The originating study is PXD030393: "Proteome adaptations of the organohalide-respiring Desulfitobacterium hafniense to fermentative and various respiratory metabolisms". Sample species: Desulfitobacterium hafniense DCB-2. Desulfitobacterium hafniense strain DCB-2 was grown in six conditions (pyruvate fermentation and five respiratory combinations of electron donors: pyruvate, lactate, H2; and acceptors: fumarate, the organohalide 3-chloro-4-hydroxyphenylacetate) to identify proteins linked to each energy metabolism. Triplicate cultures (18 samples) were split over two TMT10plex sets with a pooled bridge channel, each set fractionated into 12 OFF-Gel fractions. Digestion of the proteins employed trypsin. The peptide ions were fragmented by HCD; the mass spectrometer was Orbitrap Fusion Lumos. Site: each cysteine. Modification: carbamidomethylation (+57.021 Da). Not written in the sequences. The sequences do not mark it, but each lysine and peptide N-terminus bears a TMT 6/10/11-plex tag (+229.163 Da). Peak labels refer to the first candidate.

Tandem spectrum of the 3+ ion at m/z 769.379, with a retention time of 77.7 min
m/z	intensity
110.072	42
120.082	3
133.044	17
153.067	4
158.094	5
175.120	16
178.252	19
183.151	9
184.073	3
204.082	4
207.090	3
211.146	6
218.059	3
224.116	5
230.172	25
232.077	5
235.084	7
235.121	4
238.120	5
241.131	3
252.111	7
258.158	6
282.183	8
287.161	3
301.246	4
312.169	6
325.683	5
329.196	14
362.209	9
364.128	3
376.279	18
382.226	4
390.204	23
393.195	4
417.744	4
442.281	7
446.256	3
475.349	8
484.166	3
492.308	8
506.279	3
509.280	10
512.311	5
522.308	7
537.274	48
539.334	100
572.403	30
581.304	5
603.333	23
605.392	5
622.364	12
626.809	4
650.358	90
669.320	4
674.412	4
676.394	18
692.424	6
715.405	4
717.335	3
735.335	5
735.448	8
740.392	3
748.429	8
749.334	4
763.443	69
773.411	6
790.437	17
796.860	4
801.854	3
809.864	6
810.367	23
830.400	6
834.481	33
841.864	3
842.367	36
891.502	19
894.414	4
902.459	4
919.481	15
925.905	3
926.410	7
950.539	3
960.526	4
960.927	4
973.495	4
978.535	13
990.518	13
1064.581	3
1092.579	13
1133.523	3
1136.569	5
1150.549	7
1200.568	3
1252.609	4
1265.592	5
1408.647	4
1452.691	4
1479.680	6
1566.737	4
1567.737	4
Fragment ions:
m/z 175.120: y1
m/z 393.195: y3
m/z 506.279: y4
m/z 603.333: y5
m/z 740.392: y6
m/z 390.204: b1
m/z 537.274: b2
m/z 650.358: b3
m/z 763.443: b4
m/z 834.481: b5
m/z 891.502: b6
m/z 978.535: b7
m/z 1092.579: b8
m/z 1252.609: b9
m/z 1452.691: b11
m/z 1566.737: b12
m/z 158.094: y1-NH3
m/z 258.158: y2-CH4SO
m/z 153.067: y2-NH3++
m/z 329.196: y3-CH4SO
m/z 442.281: y4-CH4SO
m/z 539.334: y5-CH4SO
m/z 676.394: y6-CH4SO
m/z 790.437: y7-CH4SO
m/z 919.481: y8-CH4SO
m/z 990.518: y9-CH4SO
m/z 1150.549: y10-CH4SO
m/z 1408.647: y13-CH4SO
m/z 1479.680: y14-CH4SO
m/z 960.526: b7-H2O
m/z 362.209: a1
m/z 509.280: a2
m/z 622.364: a3
m/z 735.448: a4
m/z 950.539: a7
m/z 1064.581: a8
m/z 183.151: internal PI-CO
m/z 204.082: internal CA-CO
m/z 211.146: internal PI
m/z 224.116: internal NH-CO
m/z 232.077: internal CA
m/z 235.121: internal HP
m/z 252.111: internal NH
m/z 282.183: internal PIA
m/z 110.072: imm(H)
m/z 120.082: imm(F)
m/z 133.044: imm(C(cam))
m/z 230.172: intact tag
m/z 1567.737: b12 isotope
Peptide call: CFLIAGSNCAENHPIAM(+15.99)R 99%
Modifications: oxidation on M17
Calculated monoisotopic mass: 2305.0969 Da
Share of listed intensity explained: 70%
Cleavages seen: 15 of 17
Precursor neutral mass: 2305.115 Da